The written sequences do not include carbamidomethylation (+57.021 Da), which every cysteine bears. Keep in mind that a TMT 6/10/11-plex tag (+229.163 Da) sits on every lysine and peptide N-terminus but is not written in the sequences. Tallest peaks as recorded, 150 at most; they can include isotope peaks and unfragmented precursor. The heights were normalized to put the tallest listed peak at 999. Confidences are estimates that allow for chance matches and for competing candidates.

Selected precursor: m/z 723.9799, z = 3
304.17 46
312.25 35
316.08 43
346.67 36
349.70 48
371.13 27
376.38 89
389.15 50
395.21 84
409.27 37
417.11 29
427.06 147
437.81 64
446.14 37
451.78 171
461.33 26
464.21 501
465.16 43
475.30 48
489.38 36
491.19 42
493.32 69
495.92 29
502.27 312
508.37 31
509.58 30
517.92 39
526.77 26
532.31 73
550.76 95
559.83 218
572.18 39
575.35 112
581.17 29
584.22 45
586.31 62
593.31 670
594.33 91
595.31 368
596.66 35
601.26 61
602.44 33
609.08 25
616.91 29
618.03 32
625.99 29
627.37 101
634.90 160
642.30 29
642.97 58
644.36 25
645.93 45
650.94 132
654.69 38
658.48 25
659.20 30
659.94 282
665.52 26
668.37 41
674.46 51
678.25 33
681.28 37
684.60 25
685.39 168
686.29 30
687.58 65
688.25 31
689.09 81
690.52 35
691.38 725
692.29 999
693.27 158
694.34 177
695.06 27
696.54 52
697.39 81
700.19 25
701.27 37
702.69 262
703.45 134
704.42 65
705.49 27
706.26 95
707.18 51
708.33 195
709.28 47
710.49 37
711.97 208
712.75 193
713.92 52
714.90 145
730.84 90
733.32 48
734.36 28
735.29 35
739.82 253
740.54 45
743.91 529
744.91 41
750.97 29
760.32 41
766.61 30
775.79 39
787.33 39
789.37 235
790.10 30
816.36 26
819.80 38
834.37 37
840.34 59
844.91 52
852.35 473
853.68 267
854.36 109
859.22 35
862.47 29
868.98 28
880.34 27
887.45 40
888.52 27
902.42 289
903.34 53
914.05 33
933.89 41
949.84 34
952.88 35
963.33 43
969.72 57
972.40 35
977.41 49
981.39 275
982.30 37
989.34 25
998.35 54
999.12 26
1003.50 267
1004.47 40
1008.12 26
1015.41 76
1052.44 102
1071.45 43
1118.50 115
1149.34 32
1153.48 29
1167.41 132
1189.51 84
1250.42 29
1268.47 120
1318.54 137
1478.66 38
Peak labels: 304.17 y2 +ER, 464.21 y3 +C, 593.31 y4 +E, 852.35 y6 +CV, 981.39 y7 +E, 1052.44 y8 +A, 1167.41 y9 +D, 584.22 y9++, 1268.47 y10 +T, 634.90 y10++, 691.38 y11++ +L, 819.80 y13++ +CP, 461.33 b2 +AC, 532.31 b3 +A, 395.21 b5++ +CP, 902.42 b6 +L, 451.78 b6++, 1003.50 b7 +T, 502.27 b7++, 1118.50 b8 +D, 559.83 b8++, 1189.51 b9 +A, 595.31 b9++, 1318.54 b10 +E, 659.94 b10++, 854.36 b13++ +CVE, 446.14 y3-H2O, 834.37 y6-H2O, 963.33 y7-H2O, 550.76 b8-H2O++, 650.94 b10-H2O++, 575.35 y9-H2O++ or y4-H2O, 692.29 y5 or b4, 730.84 b11-H2O++ or y12-H2O++, 739.82 y12++ or b11++, 789.37 b5 or b12++, 465.16 y3 M+1, 594.33 y4 M+1, 903.34 b6 M+1, 982.30 y7 M+1, 1004.47 b7 M+1
Proposed peptide: ACACPLTDAECVECER (0.99)
Modified residues: only the fixed ones
Calculated monoisotopic mass: 2168.9162 Da
Precursor mass error: +0.8 ppm
Matched intensity: 55%
Bond coverage: 11 of 15
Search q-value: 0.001
Protein match: Zinc finger protein 330 (ZNF330, Q9Y3S2)
Organism: Homo sapiens
Observed mass: 2168.918 Da
Order not shown by the fragments: A1-C2, C4-P5, C11-V12, E15-R16

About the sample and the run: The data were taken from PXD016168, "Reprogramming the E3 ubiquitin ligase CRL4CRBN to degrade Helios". Origin (species): Homo sapiens. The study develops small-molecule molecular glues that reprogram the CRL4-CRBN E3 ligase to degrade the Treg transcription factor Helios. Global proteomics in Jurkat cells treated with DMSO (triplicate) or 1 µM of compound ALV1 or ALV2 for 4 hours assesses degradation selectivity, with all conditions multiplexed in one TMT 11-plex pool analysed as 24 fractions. Conditions of this sample: run type: fraction series; strain: Jurkat; material: cells; health: T-cell acute lymphoblastic leukemia cell line; time: 4 hours; tmt channels: vehicle (DMSO) x3, ALV1 1 µM, ALV2 1 µM; fraction: 2. Digest: trypsin. Instrument used: Orbitrap Fusion Lumos. Fragmentation used: CID. Fragments were measured at unit resolution, so match them within 0.5 m/z.